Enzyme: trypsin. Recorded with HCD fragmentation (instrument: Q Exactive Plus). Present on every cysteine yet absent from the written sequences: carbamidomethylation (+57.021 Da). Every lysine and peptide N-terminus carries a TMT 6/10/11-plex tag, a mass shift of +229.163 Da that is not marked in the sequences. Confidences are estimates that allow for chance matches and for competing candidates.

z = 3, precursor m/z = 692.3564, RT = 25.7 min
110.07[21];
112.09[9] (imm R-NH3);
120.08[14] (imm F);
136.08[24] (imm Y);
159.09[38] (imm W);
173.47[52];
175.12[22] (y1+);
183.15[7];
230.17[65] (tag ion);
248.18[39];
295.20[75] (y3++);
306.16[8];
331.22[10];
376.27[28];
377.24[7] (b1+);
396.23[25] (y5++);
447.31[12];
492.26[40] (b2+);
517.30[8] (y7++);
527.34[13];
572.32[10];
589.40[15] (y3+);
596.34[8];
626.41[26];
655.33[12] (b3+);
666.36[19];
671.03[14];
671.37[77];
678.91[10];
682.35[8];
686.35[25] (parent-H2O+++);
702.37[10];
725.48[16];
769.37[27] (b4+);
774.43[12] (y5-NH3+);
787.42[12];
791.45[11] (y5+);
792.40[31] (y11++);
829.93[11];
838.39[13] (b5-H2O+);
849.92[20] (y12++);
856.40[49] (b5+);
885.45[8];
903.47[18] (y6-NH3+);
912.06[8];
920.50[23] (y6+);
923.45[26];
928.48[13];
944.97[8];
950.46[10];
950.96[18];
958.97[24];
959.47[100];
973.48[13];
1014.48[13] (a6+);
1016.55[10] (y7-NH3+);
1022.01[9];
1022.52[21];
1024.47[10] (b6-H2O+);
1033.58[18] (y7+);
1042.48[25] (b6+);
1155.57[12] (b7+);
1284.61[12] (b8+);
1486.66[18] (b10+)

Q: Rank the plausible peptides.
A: FDYNSWIESDKGR
Confidence: high, 99%

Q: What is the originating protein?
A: Uncharacterized protein (CTHT_0063550, G0SEF4, Chaetomium thermophilum), residues 284 to 296.